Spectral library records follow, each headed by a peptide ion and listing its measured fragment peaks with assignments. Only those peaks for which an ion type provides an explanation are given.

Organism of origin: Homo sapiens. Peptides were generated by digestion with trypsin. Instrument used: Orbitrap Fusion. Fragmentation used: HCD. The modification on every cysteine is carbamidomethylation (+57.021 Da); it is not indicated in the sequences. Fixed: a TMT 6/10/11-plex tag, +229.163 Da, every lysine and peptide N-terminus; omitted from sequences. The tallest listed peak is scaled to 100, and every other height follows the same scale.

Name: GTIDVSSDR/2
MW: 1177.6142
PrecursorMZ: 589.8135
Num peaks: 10
158.092 20 y(1)-NH3
175.118 94 y(1)
230.170 79 intact tag
273.120 13 y(2)-NH3
388.241 15 b(2)
501.325 11 b(3)
563.277 61 y(5)
616.349 100 b(4)
715.419 14 b(5)
802.448 17 b(6)
Chance of being right: 99%

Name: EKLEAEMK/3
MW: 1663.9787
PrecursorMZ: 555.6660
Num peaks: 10
230.169 100 intact tag
358.741 9 b(2)++
359.206 8 b(1)
376.275 45 y(1)
479.802 30 b(4)++
507.310 16 y(2)
579.840 16 b(6)++
653.889 10 y(7)++
707.399 18 y(4)
836.438 9 y(5)
Chance of being right: 99%